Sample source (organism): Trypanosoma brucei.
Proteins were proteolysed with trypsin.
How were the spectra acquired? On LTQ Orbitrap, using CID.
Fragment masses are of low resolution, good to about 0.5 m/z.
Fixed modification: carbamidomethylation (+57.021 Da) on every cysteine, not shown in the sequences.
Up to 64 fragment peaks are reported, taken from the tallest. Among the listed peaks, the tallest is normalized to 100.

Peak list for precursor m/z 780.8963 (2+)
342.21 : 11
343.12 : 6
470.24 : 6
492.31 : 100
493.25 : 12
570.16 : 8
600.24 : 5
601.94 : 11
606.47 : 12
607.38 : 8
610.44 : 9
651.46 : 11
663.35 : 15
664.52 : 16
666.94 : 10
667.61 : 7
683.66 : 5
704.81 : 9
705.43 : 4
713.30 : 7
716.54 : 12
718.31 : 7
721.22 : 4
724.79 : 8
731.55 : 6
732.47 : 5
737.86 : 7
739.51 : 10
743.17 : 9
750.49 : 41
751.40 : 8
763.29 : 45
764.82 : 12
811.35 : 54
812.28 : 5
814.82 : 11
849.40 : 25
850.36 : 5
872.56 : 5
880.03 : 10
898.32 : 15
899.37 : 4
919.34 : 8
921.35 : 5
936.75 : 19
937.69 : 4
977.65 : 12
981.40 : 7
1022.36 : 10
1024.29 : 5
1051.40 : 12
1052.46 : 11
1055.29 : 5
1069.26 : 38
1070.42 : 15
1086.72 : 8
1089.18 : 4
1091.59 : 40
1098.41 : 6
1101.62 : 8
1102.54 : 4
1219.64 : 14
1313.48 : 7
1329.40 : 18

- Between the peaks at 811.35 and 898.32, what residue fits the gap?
  Subtraction gives 86.97, which matches the residue mass of serine (S) (87.03).

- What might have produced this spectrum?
  [Acetyl]-SLVQNQVSGNPYGR
Confidence: 99%
Alternative assignments: -

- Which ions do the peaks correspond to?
  492.31 -> y4, 606.47 -> y5, 663.35 -> y6, 750.49 -> y7, 849.40 -> y8, 977.65 -> y9, 1091.59 -> y10, 1219.64 -> y11, 610.44 -> y11²⁺, 716.54 -> y13²⁺, 342.21 -> b3, 470.24 -> b4, 811.35 -> b7, 898.32 -> b8, 1069.26 -> b10, 1051.40 -> b10-H2O, 493.25 -> y4 13C, 751.40 -> y7 13C, 812.28 -> b7 13C, 850.36 -> y8 13C, 899.37 -> b8 13C, 1070.42 -> b10 13C

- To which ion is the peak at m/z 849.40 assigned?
  It is y8 at m/z 849.40: the last 8 residues (VSGNPYGR), charge 1+.